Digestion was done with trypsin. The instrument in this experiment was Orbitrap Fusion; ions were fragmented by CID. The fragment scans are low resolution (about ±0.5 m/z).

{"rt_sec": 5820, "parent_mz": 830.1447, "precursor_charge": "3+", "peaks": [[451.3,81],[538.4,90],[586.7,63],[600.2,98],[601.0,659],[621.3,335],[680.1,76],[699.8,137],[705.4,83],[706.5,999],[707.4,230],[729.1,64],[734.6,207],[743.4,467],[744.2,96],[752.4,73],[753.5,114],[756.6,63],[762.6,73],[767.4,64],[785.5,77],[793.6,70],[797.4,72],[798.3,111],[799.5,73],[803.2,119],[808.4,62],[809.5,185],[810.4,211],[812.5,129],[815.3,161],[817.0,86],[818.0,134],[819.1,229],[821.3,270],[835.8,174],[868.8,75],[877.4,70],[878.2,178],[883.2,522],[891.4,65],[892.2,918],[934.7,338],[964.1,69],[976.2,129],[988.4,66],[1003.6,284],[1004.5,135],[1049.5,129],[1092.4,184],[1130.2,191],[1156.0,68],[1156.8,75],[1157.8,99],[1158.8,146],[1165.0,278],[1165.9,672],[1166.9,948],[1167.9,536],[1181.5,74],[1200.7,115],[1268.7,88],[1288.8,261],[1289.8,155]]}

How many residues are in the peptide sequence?
16 residues.

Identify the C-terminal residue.
It is lysine (K).

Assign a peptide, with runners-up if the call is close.
(tmtpro)-SGGDFK(tmtpro)PTSPSLPASK(tmtpro)
Chance of being right: 99%

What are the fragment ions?
451.3 → y1
538.4 → y2
601.0 → b6++
621.3 → b4
699.8 → b8++ or y15+++
706.5 → y4
707.4 → y4 M+1
734.6 → b9-H2O++
743.4 → b9++
835.8 → b11++
883.2 → b12-H2O++
892.2 → b12++
934.7 → y12++
976.2 → b14++
1003.6 → y7
1004.5 → y7 M+1
1049.5 → y15++
1200.7 → b6
1288.8 → y10
1289.8 → y10 M+1

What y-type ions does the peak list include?
y1, y2, y4, y7, y10, y12 and y15.

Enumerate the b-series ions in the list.
b4, b6, b9, b11, b12 and b14.

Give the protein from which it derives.
Sickle tail protein homolog (KIAA1217, Q5T5P2), residues 1786 to 1801.